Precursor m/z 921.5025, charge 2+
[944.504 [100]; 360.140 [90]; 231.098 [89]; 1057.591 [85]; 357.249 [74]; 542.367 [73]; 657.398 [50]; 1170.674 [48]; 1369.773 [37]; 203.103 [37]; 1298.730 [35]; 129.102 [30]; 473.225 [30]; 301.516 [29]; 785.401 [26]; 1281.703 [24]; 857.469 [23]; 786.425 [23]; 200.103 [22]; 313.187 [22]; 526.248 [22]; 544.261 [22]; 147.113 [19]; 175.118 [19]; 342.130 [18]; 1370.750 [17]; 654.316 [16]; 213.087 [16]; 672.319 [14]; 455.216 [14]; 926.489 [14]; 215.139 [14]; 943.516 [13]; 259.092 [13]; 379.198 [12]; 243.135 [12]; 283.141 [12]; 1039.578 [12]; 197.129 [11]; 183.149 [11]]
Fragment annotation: {"y1": 147.113, "y3": 357.249, "y5": 542.367, "y6": 657.398, "y8": 857.469, "y9": 944.504, "y10": 1057.591, "y11": 1170.674, "y12": 1298.730, "y13": 1369.773, "b2": 231.098, "b3": 360.140, "b4": 473.225, "b5": 544.261, "b6": 672.319, "b7": 785.401, "y1-H2O": 129.102, "y9-H2O": 926.489, "y10-H2O": 1039.578, "y12-NH3": 1281.703, "b2-H2O": 213.087, "b3-H2O": 342.130, "b4-H2O": 455.216, "b5-H2O": 526.248, "b6-H2O": 654.316, "a2": 203.103, "internal AQ": 200.103, "internal EL-CO": 215.139, "internal EL": 243.135, "internal EE": 259.092, "internal LAQ": 313.187}
Proposed peptide: TEELAQLISAEN[+0.9840]GKPIK
Certainty: 65%
Lower-ranked matches: TEEIAQLISAEN[+0.9840]GKPIK, 35%
Leucine and isoleucine cannot be told apart here.
Neutral mass: 1840.990 Da

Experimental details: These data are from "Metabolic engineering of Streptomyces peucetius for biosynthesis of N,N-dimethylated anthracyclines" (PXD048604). Species sampled: Streptomyces peucetius subsp. caesius. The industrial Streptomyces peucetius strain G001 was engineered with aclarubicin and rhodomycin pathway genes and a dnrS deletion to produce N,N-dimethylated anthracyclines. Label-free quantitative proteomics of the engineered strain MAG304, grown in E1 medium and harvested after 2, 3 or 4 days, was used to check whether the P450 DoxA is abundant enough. Enzymatic digestion was performed using trypsin. Mass spectrometer: Q Exactive HF. Fragmentation method: HCD.